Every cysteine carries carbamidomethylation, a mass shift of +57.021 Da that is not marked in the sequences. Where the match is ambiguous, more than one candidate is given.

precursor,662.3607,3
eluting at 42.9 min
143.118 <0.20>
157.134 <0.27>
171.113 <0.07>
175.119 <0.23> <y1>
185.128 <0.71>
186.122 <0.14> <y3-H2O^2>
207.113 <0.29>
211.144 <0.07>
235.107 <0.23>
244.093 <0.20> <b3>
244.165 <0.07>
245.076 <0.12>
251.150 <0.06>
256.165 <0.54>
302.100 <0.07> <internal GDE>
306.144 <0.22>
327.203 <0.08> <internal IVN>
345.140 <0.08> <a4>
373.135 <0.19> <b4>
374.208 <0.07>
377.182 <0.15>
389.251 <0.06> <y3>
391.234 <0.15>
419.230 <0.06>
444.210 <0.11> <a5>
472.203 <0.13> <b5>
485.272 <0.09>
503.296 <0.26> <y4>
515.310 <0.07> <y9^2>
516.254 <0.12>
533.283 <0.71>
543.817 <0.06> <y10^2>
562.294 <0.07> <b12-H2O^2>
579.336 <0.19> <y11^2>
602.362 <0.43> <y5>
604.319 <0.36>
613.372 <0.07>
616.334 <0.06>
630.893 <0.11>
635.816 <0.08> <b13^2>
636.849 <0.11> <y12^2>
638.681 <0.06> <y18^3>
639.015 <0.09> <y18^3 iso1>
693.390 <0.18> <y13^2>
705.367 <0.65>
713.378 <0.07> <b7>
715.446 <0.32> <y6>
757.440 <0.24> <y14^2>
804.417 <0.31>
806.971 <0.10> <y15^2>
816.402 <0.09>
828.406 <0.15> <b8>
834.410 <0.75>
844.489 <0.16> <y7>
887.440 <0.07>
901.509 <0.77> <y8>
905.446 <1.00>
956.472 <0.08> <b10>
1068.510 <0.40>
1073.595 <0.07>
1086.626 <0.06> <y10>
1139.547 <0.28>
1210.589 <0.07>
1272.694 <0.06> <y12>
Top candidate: AGDEVKIDAGKGEIVNLTR - 0.99
Chemical formula: C84H145N25O30
Calculated monoisotopic mass: 1984.0589 Da
Matched intensity: 36%
Backbone bonds with an ion: 16 of 18
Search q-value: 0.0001
Apparently also in the isolation window: LAAYAETAPFNR, 2+, precursor 662.34. Ions: b2 185.128, b3 256.165, b4 419.230, y4 533.283, y5 604.319, y6 705.367, y7 834.410, y8 905.446, y9 1068.510, y10 1139.547, y11 1210.589

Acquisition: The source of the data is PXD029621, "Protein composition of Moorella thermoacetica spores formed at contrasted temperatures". Organism: Moorella thermoacetica ATCC 39073. Conditions of this sample: strain: ATCC 39073; material: spores; treatment: sporulation at 55 °C; medium: meat liver agar; extract: total spore protein extract. The proteins were cleaved with trypsin. The instrument in this experiment was Exactive Plus; ions were fragmented by HCD.